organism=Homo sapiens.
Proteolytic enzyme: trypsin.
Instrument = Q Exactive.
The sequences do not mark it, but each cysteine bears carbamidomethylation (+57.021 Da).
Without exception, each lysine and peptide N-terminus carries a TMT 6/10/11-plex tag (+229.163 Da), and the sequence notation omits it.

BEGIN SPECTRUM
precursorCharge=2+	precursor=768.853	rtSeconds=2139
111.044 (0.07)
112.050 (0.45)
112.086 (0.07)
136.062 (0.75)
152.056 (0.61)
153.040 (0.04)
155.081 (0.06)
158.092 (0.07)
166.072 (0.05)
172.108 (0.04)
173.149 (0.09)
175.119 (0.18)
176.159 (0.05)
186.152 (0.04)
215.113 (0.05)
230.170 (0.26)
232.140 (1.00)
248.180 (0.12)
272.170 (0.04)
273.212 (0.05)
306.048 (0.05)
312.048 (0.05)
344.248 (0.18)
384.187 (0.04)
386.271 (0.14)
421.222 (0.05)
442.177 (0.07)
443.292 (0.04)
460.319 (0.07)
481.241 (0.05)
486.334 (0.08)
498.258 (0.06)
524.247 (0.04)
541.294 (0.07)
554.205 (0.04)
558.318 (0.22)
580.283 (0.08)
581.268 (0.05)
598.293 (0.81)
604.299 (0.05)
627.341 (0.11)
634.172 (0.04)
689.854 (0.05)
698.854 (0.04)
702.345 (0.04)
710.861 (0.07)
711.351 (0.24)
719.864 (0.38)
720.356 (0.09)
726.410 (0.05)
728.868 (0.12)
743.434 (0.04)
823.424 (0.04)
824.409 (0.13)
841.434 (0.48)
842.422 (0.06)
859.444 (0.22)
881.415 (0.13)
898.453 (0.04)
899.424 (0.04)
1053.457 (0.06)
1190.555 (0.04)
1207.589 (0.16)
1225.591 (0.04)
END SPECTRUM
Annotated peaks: 232.14 is y2, 598.29 is y6, 841.43 is b6-H3PO4, 719.86 is parent-H3PO4++, 230.17 is cleaved tag, 558.32 is b3, 175.12 is y1, 1207.59 is b10-H3PO4, 386.27 is b1, 881.42 is y9-H3PO4, 627.34 is b4-H3PO4, 580.28 is y6-H2O, 112.09 is immonium R-NH3, 158.09 is y1-NH3, 541.29 is b3-NH3, 1053.46 is y11-H3PO4, 498.26 is b8-H3PO4++, 155.08 is internal-GP, 215.11 is y2-NH3, 581.27 is y6-NH3, 604.30 is b10-H3PO4++, 726.41 is b5-H3PO4, 421.22 is b6-H3PO4++, 443.29 is b2, 524.25 is y5-NH3, 898.45 is b7-H3PO4
Hits:
1. RGDS(+79.97)VDGPPDGR: almost certain, 99%
Modifications: phosphorylation on S4
Elemental formula: C56[13C]4H99N19[15N]O25P
Monoisotopic mass: 1535.6932 Da
Matched intensity: 52%
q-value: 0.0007
Taxon: Homo sapiens
Measured neutral mass: 1535.691 Da
Residues the ladder does not order: S4-D6, G7-D10